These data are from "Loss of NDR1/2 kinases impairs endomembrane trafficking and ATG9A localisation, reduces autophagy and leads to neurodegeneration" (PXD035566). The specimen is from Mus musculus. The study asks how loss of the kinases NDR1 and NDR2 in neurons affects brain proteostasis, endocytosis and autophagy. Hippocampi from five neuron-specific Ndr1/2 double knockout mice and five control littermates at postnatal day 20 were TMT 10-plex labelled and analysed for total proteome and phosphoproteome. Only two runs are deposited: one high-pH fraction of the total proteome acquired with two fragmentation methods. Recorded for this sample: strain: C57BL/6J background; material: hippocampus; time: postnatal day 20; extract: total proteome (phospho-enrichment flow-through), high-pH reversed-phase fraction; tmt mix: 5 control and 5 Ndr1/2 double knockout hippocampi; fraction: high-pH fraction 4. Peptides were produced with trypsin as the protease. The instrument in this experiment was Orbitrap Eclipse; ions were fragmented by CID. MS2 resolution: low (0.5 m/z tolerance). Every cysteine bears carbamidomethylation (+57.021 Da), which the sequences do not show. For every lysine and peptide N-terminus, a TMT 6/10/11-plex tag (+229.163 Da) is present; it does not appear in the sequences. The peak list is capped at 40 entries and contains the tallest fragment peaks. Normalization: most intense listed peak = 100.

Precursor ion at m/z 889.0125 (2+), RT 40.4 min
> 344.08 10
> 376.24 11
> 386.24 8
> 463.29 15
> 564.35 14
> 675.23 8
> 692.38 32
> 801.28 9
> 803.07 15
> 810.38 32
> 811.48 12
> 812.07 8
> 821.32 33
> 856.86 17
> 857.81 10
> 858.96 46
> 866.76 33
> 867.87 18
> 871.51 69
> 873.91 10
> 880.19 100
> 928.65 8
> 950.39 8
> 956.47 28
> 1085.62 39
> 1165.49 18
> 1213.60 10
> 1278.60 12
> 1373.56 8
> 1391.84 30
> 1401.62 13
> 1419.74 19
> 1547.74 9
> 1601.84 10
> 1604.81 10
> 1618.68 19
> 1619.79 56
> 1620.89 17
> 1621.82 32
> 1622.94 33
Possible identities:
#1 RLLSQEEQTSK 0.99
Mods: only the fixed ones | Molecular formula: C70[13C]8H135N19[15N]2O25 | Monoisotopic mass: 1776.0147 Da | Explained intensity: 49% | Bonds covered: 9 of 10 | Protein: Ras/Rap GTPase-activating protein SynGAP (Syngap1, F6SEU4) | Species: Mus musculus | Stretches of unproven order: S4-Q5
Interpreted peaks:
376.24 y1
386.24 b1
463.29 y2
564.35 y3
675.23 y4-17
692.38 y4
810.38 b5-17
811.48 b5-17 M+1
821.32 y5
880.19 precursor-18^2+
928.65 a6
950.39 y6
956.47 b6
1085.62 b7
1165.49 y8
1213.60 b8
1278.60 y9
1373.56 y10-18 or a10
1391.84 y10
1401.62 b10